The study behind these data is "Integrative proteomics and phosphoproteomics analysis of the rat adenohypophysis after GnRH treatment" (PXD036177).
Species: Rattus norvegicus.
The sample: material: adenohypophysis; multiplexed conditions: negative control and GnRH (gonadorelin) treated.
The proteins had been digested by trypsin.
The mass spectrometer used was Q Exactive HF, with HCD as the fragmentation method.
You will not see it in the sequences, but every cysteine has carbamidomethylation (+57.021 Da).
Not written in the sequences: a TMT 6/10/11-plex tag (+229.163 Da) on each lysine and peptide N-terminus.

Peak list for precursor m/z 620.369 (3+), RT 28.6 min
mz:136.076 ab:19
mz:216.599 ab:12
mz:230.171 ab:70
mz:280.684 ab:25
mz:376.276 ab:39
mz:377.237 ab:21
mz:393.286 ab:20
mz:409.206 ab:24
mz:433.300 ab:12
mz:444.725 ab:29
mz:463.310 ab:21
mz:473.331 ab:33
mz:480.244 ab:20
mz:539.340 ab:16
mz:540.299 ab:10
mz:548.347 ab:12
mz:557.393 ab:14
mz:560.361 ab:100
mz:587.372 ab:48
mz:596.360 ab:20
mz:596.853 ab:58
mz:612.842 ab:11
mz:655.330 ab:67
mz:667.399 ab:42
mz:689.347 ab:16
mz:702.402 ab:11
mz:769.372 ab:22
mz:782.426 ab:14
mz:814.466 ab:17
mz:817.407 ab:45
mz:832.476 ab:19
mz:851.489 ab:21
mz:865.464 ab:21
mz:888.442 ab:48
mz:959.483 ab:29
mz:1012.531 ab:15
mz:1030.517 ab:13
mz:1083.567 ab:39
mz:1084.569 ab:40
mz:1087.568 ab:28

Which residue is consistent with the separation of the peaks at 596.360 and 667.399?
The difference is 71.039, which corresponds to alanine (A), residue mass 71.037.

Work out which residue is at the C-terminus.
Lysine, i.e. K.

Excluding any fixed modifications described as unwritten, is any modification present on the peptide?
Yes, it has deamidation on N6.

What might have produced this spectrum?
1. KVVYEN[Deamidated]AYGK, very high

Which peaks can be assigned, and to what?
136.076 = imm. Y; 230.171 = whole tag; 376.276 = y1; 393.286 = b3(2+); 433.300 = y2; 539.340 = b5(2+); 596.360 = y3; 596.853 = b6(2+); 667.399 = y4; 782.426 = y5

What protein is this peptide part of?
Thioredoxin reductase 1, cytoplasmic (Txnrd1, O89049), residues 124 to 133.

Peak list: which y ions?
y1, y2, y3, y4 and y5.